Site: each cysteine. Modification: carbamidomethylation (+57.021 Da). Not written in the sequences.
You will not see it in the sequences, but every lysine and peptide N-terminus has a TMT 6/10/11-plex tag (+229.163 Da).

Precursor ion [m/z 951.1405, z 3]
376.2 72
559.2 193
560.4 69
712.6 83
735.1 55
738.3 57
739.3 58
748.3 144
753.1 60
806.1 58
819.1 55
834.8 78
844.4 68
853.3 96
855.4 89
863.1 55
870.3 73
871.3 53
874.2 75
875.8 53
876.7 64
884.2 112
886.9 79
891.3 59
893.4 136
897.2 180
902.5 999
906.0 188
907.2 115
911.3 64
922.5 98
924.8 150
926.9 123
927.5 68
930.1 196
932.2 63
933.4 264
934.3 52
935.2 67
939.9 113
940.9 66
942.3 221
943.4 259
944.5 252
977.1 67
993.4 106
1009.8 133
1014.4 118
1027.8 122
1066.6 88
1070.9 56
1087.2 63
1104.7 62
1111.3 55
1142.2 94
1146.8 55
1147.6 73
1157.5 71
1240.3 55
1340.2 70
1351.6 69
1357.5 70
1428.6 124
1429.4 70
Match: unassigned
Observed mass: 2850.400 Da

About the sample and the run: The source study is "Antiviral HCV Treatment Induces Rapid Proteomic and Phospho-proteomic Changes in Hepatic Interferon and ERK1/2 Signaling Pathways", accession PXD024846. In terms of species, the sample is from Homo sapiens. The instrument used was Orbitrap Fusion. Expect fragment mass errors of up to 0.5 m/z.